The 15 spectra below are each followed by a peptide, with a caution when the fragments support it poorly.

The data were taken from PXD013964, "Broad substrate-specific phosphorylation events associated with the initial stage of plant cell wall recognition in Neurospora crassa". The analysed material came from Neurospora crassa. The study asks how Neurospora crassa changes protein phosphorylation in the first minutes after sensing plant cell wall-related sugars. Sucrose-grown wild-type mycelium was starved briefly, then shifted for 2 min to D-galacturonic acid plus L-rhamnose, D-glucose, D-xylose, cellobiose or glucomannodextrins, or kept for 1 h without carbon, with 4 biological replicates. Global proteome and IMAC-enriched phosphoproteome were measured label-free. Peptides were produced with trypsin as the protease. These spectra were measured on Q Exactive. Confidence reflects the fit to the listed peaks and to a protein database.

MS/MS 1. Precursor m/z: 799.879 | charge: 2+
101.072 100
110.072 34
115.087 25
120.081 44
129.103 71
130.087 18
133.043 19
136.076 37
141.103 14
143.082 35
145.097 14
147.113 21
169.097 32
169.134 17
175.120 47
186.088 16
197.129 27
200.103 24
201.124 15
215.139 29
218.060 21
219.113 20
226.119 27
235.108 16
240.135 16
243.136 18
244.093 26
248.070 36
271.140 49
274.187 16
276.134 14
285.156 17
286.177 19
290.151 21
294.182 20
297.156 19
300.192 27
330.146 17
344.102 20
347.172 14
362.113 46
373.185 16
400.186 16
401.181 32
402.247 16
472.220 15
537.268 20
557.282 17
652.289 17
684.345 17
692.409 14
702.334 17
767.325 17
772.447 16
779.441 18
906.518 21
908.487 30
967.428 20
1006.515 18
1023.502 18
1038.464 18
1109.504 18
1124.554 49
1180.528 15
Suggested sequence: C(+57.02)SNITDESVYALAR, 99%
Theoretical neutral mass: 1597.7406 Da | Source protein: Ubiquitin ligase complex F-box protein GRR1 (hpth-1, Q7RVX0)
Identified fragments: [(133.043, "a1+"), (136.076, "imm Y"), (175.120, "y1+"), (248.070, "b2+"), (344.102, "b3-H2O+"), (362.113, "b3+"), (692.409, "y6+"), (779.441, "y7+"), (908.487, "y8+"), (1023.502, "y9+"), (1124.554, "y10+")]

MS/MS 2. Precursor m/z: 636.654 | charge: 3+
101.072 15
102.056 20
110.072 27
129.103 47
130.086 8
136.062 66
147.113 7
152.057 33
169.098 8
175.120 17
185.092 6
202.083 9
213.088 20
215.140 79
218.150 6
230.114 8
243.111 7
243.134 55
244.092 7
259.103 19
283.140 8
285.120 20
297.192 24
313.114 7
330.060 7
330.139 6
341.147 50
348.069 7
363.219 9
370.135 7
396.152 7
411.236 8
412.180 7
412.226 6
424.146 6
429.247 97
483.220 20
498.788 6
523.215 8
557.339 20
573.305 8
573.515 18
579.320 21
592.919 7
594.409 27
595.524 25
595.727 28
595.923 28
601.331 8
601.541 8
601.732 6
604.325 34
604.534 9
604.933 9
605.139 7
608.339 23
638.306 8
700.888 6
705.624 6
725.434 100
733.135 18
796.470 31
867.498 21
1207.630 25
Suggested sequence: IESNGAEPDQAAPAKPNAK, 99%
Theoretical neutral mass: 1906.9385 Da | Source protein: Transcriptional regulator (NCU09722, Q7S2Q4)
Identified fragments: [(101.072, "imm Q"), (102.056, "imm E"), (129.103, "y1-H2O+"), (130.086, "y1-NH3+"), (147.113, "y1+"), (169.098, "internal-AP"), (185.092, "internal-PD-CO"), (202.083, "internal-SN"), (213.088, "internal-PD"), (215.140, "a2+"), (218.150, "y2+"), (243.111, "internal-NGA"), (243.134, "b2+"), (244.092, "internal-DQ"), (259.103, "internal-SNG"), (283.140, "internal-PNA"), (297.192, "internal-PAK"), (330.139, "internal-SNGA"), (341.147, "internal-PDQ"), (363.219, "y7++"), (411.236, "y4-H2O+"), (412.180, "internal-PDQA"), (412.226, "y4-NH3+"), (429.247, "y4+"), (483.220, "b5-H2O+"), (557.339, "y5+"), (604.325, "y12++"), (725.434, "y7+"), (796.470, "y8+"), (867.498, "y9+"), (1207.630, "y12+")]

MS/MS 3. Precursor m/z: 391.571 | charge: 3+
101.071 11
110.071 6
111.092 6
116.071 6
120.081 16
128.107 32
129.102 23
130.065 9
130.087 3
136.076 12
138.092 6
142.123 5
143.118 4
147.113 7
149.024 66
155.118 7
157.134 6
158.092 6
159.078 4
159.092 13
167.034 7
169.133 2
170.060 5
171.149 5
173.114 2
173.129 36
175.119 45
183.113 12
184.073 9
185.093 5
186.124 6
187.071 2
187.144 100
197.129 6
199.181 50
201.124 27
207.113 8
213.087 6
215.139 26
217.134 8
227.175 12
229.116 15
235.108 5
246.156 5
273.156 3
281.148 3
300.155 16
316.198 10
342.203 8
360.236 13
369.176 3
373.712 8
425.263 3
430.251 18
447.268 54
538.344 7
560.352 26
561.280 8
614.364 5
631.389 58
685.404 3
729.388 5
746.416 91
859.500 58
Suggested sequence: VTILDALSGKR, 99%
Theoretical neutral mass: 1171.6925 Da | Source protein: ER membrane protein complex subunit 1 (NCU00614, Q7SI37)
Identified fragments: [(158.092, "y1-NH3+"), (159.078, "internal-DA-CO"), (173.129, "a2+"), (175.119, "y1+"), (183.113, "b2-H2O+"), (186.124, "internal-GK"), (187.071, "internal-DA"), (187.144, "internal-TI-CO"), (197.129, "internal-TI-H2O"), (199.181, "internal-IL-CO"), (201.124, "b2+"), (215.139, "internal-TI"), (227.175, "internal-IL"), (273.156, "internal-SGK"), (300.155, "internal-LDA"), (316.198, "y6++"), (342.203, "internal-ILD"), (360.236, "y3+"), (373.712, "y7++"), (430.251, "y8++"), (447.268, "y4+"), (560.352, "y5+"), (614.364, "y6-NH3+"), (631.389, "y6+"), (729.388, "y7-NH3+"), (746.416, "y7+"), (859.500, "y8+")]

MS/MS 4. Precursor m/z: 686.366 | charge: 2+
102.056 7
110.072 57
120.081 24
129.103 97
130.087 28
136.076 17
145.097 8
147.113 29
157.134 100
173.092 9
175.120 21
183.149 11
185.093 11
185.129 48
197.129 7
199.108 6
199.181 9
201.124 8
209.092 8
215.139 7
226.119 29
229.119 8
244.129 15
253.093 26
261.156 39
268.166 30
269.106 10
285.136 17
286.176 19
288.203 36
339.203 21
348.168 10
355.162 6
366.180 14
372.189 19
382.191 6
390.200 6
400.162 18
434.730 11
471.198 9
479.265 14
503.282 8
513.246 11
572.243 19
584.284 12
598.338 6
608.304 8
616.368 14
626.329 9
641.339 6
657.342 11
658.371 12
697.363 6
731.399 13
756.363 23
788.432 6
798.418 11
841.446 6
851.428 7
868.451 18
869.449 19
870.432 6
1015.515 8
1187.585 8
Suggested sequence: AITAFHDLIENK, 99%
Theoretical neutral mass: 1370.7194 Da | Source protein: 26S proteasome regulatory subunit rpn-8 (rpn-8, Q8WZY4)
Identified fragments: [(102.056, "imm E"), (110.072, "imm H"), (120.081, "imm F"), (129.103, "y1-H2O+"), (130.087, "y1-NH3+"), (145.097, "internal-TA-CO"), (147.113, "y1+"), (157.134, "a2+"), (173.092, "internal-TA"), (185.129, "b2+"), (197.129, "internal-IT-H2O"), (201.124, "internal-DL-CO"), (215.139, "internal-IT"), (229.119, "internal-DL"), (244.129, "y2-NH3+"), (253.093, "internal-HD"), (261.156, "y2+"), (268.166, "b3-H2O+"), (285.136, "internal-FH"), (286.176, "b3+"), (339.203, "b4-H2O+"), (366.180, "internal-HDL"), (372.189, "y3-H2O+"), (390.200, "y3+"), (400.162, "internal-FHD"), (434.730, "y7++"), (471.198, "internal-AFHD"), (503.282, "y4+"), (513.246, "internal-FHDL"), (616.368, "y5+"), (641.339, "b6+"), (731.399, "y6+"), (756.363, "b7+"), (851.428, "b8-H2O+"), (868.451, "y7+"), (869.449, "b8+"), (1015.515, "y8+")]

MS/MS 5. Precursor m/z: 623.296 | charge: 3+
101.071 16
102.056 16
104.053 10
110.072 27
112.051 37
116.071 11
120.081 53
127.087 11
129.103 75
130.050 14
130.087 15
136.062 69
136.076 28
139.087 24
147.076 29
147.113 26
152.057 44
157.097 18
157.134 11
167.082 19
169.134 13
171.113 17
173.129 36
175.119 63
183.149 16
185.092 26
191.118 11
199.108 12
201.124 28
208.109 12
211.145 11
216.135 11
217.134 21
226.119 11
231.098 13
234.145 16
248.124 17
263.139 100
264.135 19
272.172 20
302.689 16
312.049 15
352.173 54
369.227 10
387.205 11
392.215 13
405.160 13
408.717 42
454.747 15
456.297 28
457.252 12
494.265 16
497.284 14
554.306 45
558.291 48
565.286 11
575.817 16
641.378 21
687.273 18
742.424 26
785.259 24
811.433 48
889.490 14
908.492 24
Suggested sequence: LPDSVPSS(+79.97)PPPEEPLAR, 40%; LPDS(+79.97)VPSSPPPEEPLAR, 30%; LPDSVPS(+79.97)SPPPEEPLAR, 15%
Source protein: Chromatin remodeling factor 5-1 (crf5-1, Q7SAC4)
Identified fragments for the leading candidate: [(102.056, "imm E"), (175.119, "y1+"), (183.149, "a2+"), (211.145, "b2+"), (454.747, "y8++"), (456.297, "y4+"), (494.265, "b5-H2O+"), (811.433, "y7+"), (908.492, "y8+")]

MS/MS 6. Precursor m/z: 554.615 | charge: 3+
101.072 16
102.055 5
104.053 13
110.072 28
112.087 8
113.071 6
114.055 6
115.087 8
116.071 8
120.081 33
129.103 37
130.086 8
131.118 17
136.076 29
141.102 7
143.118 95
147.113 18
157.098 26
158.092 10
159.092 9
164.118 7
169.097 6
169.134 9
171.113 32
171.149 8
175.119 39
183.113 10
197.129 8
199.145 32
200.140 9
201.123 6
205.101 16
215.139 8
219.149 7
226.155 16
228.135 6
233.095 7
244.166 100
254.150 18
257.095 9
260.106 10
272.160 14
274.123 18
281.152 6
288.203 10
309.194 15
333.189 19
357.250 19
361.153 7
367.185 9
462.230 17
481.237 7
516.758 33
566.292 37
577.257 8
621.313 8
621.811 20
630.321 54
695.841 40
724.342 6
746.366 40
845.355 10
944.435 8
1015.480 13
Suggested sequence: GLTMQVAVERDETGR, 99%
Theoretical neutral mass: 1660.8203 Da | Source protein: Fatty acid synthase subunit beta (cel-2, V5IMJ4)
Identified fragments: [(101.072, "imm Q"), (102.055, "imm E"), (104.053, "imm M"), (112.087, "imm R-NH3"), (143.118, "a2+"), (158.092, "y1-NH3+"), (171.113, "b2+"), (175.119, "y1+"), (197.129, "internal-LT-H2O"), (200.140, "internal-QV-CO"), (205.101, "internal-TM-CO"), (215.139, "internal-LT"), (228.135, "internal-QV"), (233.095, "internal-TM"), (244.166, "a3+"), (254.150, "b3-H2O+"), (260.106, "internal-MQ"), (272.160, "b3+"), (333.189, "y3+"), (361.153, "internal-TMQ"), (367.185, "y6++"), (462.230, "y4+"), (481.237, "y8++"), (516.758, "y9++"), (566.292, "y10++"), (577.257, "y5+"), (621.313, "y11-H2O++"), (621.811, "y11-NH3++"), (630.321, "b6+"), (695.841, "y12++"), (746.366, "y13++"), (944.435, "y8-NH3+"), (1015.480, "y9-NH3+")]

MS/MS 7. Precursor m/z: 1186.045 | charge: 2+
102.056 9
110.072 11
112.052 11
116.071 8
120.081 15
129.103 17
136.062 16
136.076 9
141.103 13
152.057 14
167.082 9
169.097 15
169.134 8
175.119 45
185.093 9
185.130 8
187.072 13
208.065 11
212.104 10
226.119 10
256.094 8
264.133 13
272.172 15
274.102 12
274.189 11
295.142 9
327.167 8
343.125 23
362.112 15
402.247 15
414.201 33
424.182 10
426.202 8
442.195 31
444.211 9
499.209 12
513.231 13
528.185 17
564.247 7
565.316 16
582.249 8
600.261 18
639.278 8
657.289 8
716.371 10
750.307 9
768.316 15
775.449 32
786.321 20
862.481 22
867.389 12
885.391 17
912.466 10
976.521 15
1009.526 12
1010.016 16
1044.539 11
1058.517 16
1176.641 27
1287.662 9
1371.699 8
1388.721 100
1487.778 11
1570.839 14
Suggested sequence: SGES(+79.97)VGTGEVPDSLNSPIYQVR, 60%; SGESVGT(+79.97)GEVPDSLNSPIYQVR, 30%; S(+79.97)GESVGTGEVPDSLNSPIYQVR, 10%
Source protein: ZIP metal ion transporter (NCU00029, Q7RY76)
Identified fragments for the leading candidate: [(102.056, "imm E"), (136.076, "imm Y"), (167.082, "internal-SP-H2O"), (175.119, "y1+"), (185.093, "internal-SP"), (187.072, "internal-GE"), (256.094, "b3-H2O+"), (274.102, "b3+"), (274.189, "y2+"), (343.125, "b4-H3PO4+"), (402.247, "y3+"), (442.195, "b5-H3PO4+"), (499.209, "b6-H3PO4+"), (565.316, "y4+"), (600.261, "b7-H3PO4+"), (657.289, "b8-H3PO4+"), (775.449, "y6+"), (786.321, "b9-H3PO4+"), (862.481, "y7+"), (885.391, "b10-H3PO4+"), (976.521, "y8+"), (1176.641, "y10+"), (1371.699, "y12-NH3+"), (1388.721, "y12+"), (1487.778, "y13+")]

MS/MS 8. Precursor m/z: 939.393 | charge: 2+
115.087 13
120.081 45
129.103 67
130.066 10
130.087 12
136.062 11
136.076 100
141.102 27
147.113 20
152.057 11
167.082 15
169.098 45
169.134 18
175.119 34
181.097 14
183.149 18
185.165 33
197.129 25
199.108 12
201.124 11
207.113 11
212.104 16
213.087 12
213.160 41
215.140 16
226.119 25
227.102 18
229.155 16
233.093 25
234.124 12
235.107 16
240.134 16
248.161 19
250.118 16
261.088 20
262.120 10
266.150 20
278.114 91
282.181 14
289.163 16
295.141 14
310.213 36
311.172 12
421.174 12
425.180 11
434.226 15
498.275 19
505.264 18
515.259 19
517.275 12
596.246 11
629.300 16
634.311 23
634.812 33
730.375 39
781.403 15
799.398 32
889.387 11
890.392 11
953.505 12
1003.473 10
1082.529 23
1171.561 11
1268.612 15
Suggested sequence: YNFSADPWS(+79.97)PQAGETK, 98%
Theoretical neutral mass: 1876.7669 Da | Source protein: CCHC-type domain-containing protein (NCU06565, V5INS5)
Identified fragments: [(120.081, "imm F"), (129.103, "y1-H2O+"), (130.087, "y1-NH3+"), (136.076, "imm Y"), (147.113, "y1+"), (248.161, "y2+"), (250.118, "a2+"), (261.088, "b2-NH3+"), (278.114, "b2+"), (421.174, "internal-FSAD"), (425.180, "b3+"), (434.226, "y4+"), (505.264, "y5+"), (730.375, "y7+"), (799.398, "y8-H3PO4+"), (1082.529, "y10-H3PO4+")]

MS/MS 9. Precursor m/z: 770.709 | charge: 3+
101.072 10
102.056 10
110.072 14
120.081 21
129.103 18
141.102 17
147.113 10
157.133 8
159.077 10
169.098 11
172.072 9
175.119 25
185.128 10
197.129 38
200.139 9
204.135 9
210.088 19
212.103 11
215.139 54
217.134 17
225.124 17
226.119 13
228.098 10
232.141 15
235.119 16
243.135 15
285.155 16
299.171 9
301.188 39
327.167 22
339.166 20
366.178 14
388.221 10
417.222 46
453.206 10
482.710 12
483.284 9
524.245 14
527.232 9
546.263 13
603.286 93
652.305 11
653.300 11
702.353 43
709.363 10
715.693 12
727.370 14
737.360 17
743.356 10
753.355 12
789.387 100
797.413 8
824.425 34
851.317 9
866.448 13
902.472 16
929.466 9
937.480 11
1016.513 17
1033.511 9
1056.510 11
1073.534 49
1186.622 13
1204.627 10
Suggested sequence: ASS(+79.97)VGSAQTLAALGNLSVGEGQGR, 40%; ASSVGS(+79.97)AQTLAALGNLSVGEGQGR, 35%; ASSVGSAQT(+79.97)LAALGNLSVGEGQGR, 15%; AS(+79.97)SVGSAQTLAALGNLSVGEGQGR, 5%
Source protein: DUF8004 domain-containing protein (NCU10529, V5IQC9)
Identified fragments for the leading candidate: [(101.072, "imm Q"), (102.056, "imm E"), (157.133, "internal-LA-CO"), (159.077, "b2+"), (172.072, "internal-GN"), (175.119, "y1+"), (185.128, "internal-LA"), (197.129, "internal-TL-H2O"), (215.139, "internal-TL"), (228.098, "b3-H3PO4+"), (232.141, "y2+"), (285.155, "internal-LGN"), (327.167, "b4-H3PO4+"), (417.222, "y4+"), (546.263, "y5+"), (603.286, "y6+"), (702.353, "y7+"), (789.387, "y8+"), (902.472, "y9+"), (1016.513, "y10+"), (1056.510, "y11-NH3+"), (1073.534, "y11+"), (1186.622, "y12+")]

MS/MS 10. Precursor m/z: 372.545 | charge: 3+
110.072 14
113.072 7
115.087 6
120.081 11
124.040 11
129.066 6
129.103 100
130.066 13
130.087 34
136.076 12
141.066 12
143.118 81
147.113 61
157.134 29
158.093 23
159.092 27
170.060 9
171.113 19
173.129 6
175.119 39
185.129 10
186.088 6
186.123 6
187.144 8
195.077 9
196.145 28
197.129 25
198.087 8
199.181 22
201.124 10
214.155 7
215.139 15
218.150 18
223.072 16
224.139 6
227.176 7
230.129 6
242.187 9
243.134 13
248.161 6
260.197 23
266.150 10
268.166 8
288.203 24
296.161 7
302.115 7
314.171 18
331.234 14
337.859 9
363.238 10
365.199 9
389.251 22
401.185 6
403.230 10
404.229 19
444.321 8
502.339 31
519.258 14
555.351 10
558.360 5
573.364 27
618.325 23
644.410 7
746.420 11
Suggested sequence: NAALKVDWAK, 99%
Theoretical neutral mass: 1114.6135 Da | Source protein: ATP synthase subunit d, mitochondrial (atp7, Q7SI16)
Identified fragments: [(129.103, "y1-H2O+"), (130.087, "y1-NH3+"), (147.113, "y1+"), (158.093, "a2+"), (159.092, "imm W"), (186.088, "b2+"), (201.124, "y2-NH3+"), (218.150, "y2+"), (365.199, "y6-NH3++"), (401.185, "internal-VDW"), (404.229, "y3+"), (519.258, "y4+"), (618.325, "y5+"), (746.420, "y6+")]

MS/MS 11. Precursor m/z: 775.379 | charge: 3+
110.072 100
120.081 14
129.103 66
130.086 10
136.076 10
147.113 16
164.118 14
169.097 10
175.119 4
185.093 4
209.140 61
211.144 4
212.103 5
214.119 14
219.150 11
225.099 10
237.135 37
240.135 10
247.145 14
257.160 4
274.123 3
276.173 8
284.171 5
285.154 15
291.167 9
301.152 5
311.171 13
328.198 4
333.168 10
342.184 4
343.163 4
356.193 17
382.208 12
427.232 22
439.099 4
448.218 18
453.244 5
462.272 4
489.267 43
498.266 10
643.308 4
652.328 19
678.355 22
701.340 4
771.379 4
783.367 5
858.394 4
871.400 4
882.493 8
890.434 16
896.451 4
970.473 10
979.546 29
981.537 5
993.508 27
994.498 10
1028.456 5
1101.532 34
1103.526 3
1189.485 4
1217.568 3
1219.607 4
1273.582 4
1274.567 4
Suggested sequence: HVNTQGGYLHSHPLMYPTGSK, 90%
Theoretical neutral mass: 2323.1168 Da | Source protein: dolichyl-phosphate-mannose--protein mannosyltransferase (NCU01912, V5IRE4)
Identified fragments: [(110.072, "imm H"), (129.103, "y1-H2O+"), (130.086, "y1-NH3+"), (136.076, "imm Y"), (147.113, "y1+"), (209.140, "a2+"), (211.144, "internal-PL"), (214.119, "internal-VN"), (225.099, "internal-HS"), (237.135, "b2+"), (291.167, "y3+"), (333.168, "b3-H2O+"), (342.184, "internal-PLM"), (343.163, "internal-PTGS"), (489.267, "y5+"), (652.328, "y6+"), (771.379, "b14++"), (783.367, "y7+"), (896.451, "y8+"), (970.473, "b9+"), (993.508, "y9+")]

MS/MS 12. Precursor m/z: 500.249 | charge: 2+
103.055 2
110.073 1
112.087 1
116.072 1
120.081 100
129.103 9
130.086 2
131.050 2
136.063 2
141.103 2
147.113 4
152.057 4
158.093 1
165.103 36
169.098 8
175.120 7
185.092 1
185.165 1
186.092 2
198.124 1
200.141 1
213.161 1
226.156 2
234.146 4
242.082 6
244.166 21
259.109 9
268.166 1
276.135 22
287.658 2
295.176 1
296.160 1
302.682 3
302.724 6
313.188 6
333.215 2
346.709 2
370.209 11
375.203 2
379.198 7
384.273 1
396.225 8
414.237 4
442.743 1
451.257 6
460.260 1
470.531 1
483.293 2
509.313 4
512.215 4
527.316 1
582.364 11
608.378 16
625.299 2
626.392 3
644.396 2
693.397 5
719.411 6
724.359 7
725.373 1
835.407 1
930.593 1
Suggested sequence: FQVITS(+79.97)PK, 95%
Theoretical neutral mass: 998.4838 Da | Source protein: AAA+ ATPase domain-containing protein (NCU06484, Q7RYJ0)
Identified fragments: [(120.081, "imm F"), (129.103, "y1-H2O+"), (130.086, "y1-NH3+"), (147.113, "y1+"), (185.165, "internal-VI-CO"), (213.161, "internal-VI"), (226.156, "y2-H2O+"), (244.166, "y2+"), (259.109, "b2-NH3+"), (276.135, "b2+"), (313.188, "y3-H3PO4+"), (375.203, "b3+"), (414.237, "y4-H3PO4+"), (451.257, "p-H3PO4++"), (512.215, "y4+"), (527.316, "y5-H3PO4+"), (625.299, "y5+"), (626.392, "y6-H3PO4+"), (724.359, "y6+")]

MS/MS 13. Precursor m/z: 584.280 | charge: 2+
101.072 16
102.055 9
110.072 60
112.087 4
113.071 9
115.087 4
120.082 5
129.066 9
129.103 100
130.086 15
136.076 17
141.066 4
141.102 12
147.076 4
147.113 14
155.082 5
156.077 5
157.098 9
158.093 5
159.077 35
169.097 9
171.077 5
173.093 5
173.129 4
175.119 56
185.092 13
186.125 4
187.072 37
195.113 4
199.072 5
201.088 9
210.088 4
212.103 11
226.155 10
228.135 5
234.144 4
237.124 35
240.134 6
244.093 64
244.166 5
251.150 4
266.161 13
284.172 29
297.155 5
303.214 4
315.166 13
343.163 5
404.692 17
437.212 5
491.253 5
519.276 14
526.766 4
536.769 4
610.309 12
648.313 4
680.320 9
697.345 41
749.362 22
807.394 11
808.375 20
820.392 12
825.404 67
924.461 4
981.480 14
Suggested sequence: DAGVQSC(+57.02)FKR, 99%
Theoretical neutral mass: 1166.5502 Da | Source protein: Guanine nucleotide-binding protein alpha-1 subunit (gna-1, Q05425)
Identified fragments: [(101.072, "imm Q"), (112.087, "imm R-NH3"), (120.082, "imm F"), (129.066, "internal-AG"), (129.103, "internal-GV-CO"), (157.098, "internal-GV"), (158.093, "y1-NH3+"), (159.077, "a2+"), (175.119, "y1+"), (187.072, "b2+"), (228.135, "internal-VQ"), (244.093, "b3+"), (303.214, "y2+"), (315.166, "a4+"), (343.163, "b4+"), (404.692, "y6-NH3++"), (491.253, "y8++"), (526.766, "y9++"), (610.309, "y4+"), (680.320, "y5-NH3+"), (697.345, "y5+"), (807.394, "y6-H2O+"), (808.375, "y6-NH3+"), (825.404, "y6+"), (924.461, "y7+"), (981.480, "y8+")]

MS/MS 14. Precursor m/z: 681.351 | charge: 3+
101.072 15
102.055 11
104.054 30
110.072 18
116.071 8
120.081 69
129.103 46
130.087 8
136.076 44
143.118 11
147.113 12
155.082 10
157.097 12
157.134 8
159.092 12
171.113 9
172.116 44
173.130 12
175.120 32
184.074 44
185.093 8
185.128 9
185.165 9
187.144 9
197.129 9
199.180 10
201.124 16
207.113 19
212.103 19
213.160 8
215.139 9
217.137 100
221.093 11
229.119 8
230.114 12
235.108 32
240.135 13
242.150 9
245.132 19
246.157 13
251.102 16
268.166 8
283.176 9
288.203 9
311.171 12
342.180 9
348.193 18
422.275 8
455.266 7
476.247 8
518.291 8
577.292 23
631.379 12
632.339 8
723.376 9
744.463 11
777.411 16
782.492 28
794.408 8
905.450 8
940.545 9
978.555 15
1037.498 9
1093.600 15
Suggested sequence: MIAGTVFATLNEAWDKFK, 90%
Theoretical neutral mass: 2041.0343 Da | Source protein: UBA/TS-N domain-containing protein (NCU03622, Q1K7R1)
Identified fragments: [(102.055, "imm E"), (104.054, "imm M"), (120.081, "imm F"), (129.103, "y1-H2O+"), (130.087, "y1-NH3+"), (147.113, "y1+"), (159.092, "imm W"), (212.103, "internal-AGT-H2O"), (217.137, "a2+"), (230.114, "internal-AGT"), (242.150, "internal-IAG"), (245.132, "b2+"), (348.193, "internal-TVF"), (422.275, "y3+"), (723.376, "y5+"), (794.408, "y6+"), (905.450, "y7-H2O+"), (1037.498, "y8+")]

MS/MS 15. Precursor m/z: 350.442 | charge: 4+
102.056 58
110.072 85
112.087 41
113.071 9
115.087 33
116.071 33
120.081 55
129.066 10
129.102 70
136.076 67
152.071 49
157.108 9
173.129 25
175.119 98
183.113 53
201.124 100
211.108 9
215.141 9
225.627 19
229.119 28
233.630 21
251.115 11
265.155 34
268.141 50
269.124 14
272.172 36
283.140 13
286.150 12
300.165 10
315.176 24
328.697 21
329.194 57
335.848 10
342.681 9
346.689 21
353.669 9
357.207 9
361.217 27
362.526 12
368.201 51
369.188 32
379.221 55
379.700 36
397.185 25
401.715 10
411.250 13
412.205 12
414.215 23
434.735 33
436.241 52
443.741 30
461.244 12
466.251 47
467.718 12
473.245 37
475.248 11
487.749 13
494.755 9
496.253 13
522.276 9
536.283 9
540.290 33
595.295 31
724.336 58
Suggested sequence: QREVETVERPR, 99%
Theoretical neutral mass: 1397.7375 Da | Source protein: DUF8035 domain-containing protein (NCU00627, Q7SI25)
Identified fragments: [(102.056, "imm E"), (112.087, "imm R-NH3"), (157.108, "y1-H2O+"), (175.119, "y1+"), (268.141, "b2-NH3+"), (272.172, "y2+"), (328.697, "y5++"), (379.221, "y6++"), (397.185, "b3-NH3+"), (411.250, "y3-NH3+"), (414.215, "b3+"), (434.735, "y7-H2O++"), (443.741, "y7++"), (496.253, "b4-NH3+"), (540.290, "y4-NH3+")]